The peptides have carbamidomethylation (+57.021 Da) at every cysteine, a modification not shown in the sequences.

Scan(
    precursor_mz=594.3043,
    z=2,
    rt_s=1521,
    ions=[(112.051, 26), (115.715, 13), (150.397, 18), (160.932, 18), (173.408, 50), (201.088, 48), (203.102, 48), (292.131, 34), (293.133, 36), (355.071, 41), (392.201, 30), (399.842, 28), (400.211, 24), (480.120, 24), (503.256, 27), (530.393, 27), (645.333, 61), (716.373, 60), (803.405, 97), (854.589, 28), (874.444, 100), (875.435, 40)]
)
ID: EAIASAAANDVR
Chance of being right: 99%
Close rivals: none close
Precursor mass error: -0.1 ppm
Bond coverage: 6 of 11
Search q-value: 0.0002
Neutral mass: 1186.594 Da
Termini: one end was not made by the enzyme
Order not fixed by the main ion series: E1-A2, N9-R12
Annotated peaks: y(4) (503.256), y(6) (645.333), y(7) (716.373), y(8) (803.405), y(9) (874.444), b(2) (201.088)

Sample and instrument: Species of origin: Ferrimicrobium acidiphilum DSM 19497. Conditions of this sample: strain: DSM 19497; material: cells. The digest was prepared with trypsin. Mass spectrometer: Orbitrap Fusion. Fragmentation method: HCD.